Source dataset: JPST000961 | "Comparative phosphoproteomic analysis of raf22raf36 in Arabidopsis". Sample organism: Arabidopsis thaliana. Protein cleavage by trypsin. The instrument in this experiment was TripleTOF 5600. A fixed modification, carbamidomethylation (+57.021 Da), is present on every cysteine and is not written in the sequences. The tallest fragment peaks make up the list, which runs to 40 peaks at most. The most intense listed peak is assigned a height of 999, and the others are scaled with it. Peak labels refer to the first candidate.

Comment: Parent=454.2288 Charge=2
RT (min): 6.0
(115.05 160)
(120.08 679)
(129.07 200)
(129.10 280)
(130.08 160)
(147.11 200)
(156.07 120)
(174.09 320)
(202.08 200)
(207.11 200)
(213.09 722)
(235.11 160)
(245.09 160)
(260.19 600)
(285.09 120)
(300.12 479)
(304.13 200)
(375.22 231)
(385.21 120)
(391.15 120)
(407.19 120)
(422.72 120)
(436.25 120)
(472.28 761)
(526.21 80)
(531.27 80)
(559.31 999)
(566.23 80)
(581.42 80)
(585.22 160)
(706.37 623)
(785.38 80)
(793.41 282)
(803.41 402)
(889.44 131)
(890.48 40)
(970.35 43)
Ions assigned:
y5	559.31
y4	472.28
internal PD	213.09
Imm-F	120.08
y6	706.37
y2	260.19
internal SPD	300.12
a2	174.09
y7	793.41
y1-H2O	129.10
y3	375.22
internal SF-CO	207.11
y1	147.11
b2	202.08
internal SF	235.11
Call: NSFSPDLK (near certain)
Mods: none | Formula: C40H62N10O14 | Calculated mass: 906.4447 Da | Precursor error: -1.8 ppm | Intensity explained: 70%